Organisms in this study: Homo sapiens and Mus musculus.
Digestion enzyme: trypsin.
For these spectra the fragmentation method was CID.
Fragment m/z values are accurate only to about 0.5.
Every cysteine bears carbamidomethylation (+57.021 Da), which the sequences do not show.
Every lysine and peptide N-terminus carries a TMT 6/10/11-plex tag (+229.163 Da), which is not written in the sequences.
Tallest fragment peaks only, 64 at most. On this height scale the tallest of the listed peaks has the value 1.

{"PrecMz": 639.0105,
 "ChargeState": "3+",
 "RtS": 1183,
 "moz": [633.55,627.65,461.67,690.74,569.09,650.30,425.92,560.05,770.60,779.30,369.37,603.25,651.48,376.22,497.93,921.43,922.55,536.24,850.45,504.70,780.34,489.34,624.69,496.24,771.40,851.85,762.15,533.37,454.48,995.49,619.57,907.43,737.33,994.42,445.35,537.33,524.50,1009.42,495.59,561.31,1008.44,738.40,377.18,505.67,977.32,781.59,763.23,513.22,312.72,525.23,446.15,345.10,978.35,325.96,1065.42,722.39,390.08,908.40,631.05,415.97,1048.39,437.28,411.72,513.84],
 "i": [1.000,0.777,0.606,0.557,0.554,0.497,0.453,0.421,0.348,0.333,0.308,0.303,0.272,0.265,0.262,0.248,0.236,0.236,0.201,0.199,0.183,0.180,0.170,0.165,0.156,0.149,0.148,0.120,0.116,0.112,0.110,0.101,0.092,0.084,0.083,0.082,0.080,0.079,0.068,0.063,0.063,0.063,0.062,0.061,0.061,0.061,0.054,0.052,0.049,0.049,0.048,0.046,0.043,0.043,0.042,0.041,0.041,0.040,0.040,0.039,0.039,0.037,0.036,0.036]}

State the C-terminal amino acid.
K, that is, lysine.

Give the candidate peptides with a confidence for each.
HQELLASQENCK
Match probability: 0.99
Runners-up: -

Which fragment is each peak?
b3(2+) = 312.72 | b4(2+) = 369.37 | y1 = 376.22 | y1 isotope = 377.18 | b5(2+) = 425.92 | y5(2+) = 454.48 | b6(2+) = 461.67 | b7-NH3(2+) or b7-H2O(2+) = 496.24 | y6(2+) = 497.93 | b7(2+) = 504.70 | y7(2+) = 533.37 | y2 = 536.24 | y2 isotope = 537.33 | b8(2+) = 569.09 | y3 = 650.30 | y3 isotope = 651.48 | b10(2+) = 690.74 | b4 = 737.33 | b11(2+) = 770.60 | y4 = 779.30 | y4 isotope = 780.34 | b5 = 850.45 | y5 = 907.43 | y5 isotope = 908.40 | b6 = 921.43 | y6 = 994.42 | b7 = 1008.44 | y7 = 1065.42